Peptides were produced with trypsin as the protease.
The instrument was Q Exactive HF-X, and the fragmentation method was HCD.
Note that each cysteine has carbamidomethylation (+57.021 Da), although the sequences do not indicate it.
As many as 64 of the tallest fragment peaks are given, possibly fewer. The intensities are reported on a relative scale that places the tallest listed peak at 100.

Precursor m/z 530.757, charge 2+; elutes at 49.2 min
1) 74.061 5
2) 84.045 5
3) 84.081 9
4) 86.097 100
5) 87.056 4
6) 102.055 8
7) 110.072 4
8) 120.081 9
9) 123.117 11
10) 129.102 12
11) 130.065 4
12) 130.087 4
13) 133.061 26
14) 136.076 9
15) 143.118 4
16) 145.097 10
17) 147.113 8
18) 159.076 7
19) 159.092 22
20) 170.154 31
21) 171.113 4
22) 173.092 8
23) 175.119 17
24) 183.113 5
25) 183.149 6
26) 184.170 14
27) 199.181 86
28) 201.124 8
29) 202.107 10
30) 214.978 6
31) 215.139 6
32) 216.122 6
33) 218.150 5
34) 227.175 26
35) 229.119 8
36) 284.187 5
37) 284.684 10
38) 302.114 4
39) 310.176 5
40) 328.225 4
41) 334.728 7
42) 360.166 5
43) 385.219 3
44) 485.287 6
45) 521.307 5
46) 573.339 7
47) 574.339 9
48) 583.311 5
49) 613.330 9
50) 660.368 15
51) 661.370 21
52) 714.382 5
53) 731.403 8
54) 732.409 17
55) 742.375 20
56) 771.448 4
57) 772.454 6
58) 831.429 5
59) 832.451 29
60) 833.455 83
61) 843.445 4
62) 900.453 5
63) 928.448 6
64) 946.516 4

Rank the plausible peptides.
RVELDEWN - high, 95%

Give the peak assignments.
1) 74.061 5 [?]
2) 84.045 5 [immonium E-H2O]
3) 84.081 9 [?]
4) 86.097 100 [immonium L/I]
5) 87.056 4 [immonium N]
6) 102.055 8 [immonium E]
7) 110.072 4 [?]
8) 120.081 9 [?]
9) 123.117 11 [?]
10) 129.102 12 [?]
11) 130.065 4 [?]
12) 130.087 4 [?]
13) 133.061 26 [y1]
14) 136.076 9 [?]
15) 143.118 4 [?]
16) 145.097 10 [?]
17) 147.113 8 [?]
18) 159.076 7 [?]
19) 159.092 22 [immonium W]
20) 170.154 31 [?]
21) 171.113 4 [?]
22) 173.092 8 [?]
23) 175.119 17 [?]
24) 183.113 5 [?]
25) 183.149 6 [?]
26) 184.170 14 [?]
27) 199.181 86 [?]
28) 201.124 8 [?]
29) 202.107 10 [?]
30) 214.978 6 [?]
31) 215.139 6 [?]
32) 216.122 6 [?]
33) 218.150 5 [?]
34) 227.175 26 [?]
35) 229.119 8 [?]
36) 284.187 5 [?]
37) 284.684 10 [?]
38) 302.114 4 [y2-NH3]
39) 310.176 5 [?]
40) 328.225 4 [?]
41) 334.728 7 [?]
42) 360.166 5 [?]
43) 385.219 3 [b3]
44) 485.287 6 [?]
45) 521.307 5 [?]
46) 573.339 7 [?]
47) 574.339 9 [?]
48) 583.311 5 [?]
49) 613.330 9 [b5]
50) 660.368 15 [?]
51) 661.370 21 [?]
52) 714.382 5 [a6]
53) 731.403 8 [?]
54) 732.409 17 [?]
55) 742.375 20 [b6]
56) 771.448 4 [?]
57) 772.454 6 [?]
58) 831.429 5 [?]
59) 832.451 29 [?]
60) 833.455 83 [?]
61) 843.445 4 [?]
62) 900.453 5 [a7]
63) 928.448 6 [b7]
64) 946.516 4 [?]

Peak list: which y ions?
y1.